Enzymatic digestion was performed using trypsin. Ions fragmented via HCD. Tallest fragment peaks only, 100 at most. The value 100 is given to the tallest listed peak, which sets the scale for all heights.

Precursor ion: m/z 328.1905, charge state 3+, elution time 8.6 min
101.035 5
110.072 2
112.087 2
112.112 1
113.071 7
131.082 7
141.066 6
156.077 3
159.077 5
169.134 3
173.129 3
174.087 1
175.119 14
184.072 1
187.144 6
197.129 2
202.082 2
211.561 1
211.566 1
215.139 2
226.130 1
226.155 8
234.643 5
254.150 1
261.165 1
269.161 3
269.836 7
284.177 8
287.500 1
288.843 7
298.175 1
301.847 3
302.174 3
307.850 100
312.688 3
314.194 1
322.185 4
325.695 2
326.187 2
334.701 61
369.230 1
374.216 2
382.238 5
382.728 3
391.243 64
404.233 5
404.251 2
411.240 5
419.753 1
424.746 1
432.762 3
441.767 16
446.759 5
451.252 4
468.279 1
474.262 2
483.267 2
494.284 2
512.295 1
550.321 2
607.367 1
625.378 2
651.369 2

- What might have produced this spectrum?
  [+43.0058]-GTLTVHRR 99%

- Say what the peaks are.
  b1 at 101.035, imm. H at 110.072, imm. R-NH3 at 112.087, a2 at 174.087, y1 at 175.119, b2-H2O at 184.072, internal-TL-CO at 187.144, internal-TL-H2O at 197.129, b2 at 202.082, internal-TL at 215.139, y3-NH3(2+) at 226.130, y3(2+) at 234.643, y6(3+) at 261.165, y4(2+) at 284.177, y2-NH3 at 314.194, prec-H2O(3+) at 322.185, y5-H2O(2+) at 325.695, y5-NH3(2+) at 326.187, y5(2+) at 334.701, y6-H2O(2+) at 382.238, y6-NH3(2+) at 382.728, y6(2+) at 391.243, y7-H2O(2+) at 432.762, y7(2+) at 441.767, y3-NH3 at 451.252, y3 at 468.279, internal-TVHR at 494.284, y4-NH3 at 550.321, y5-NH3 at 651.369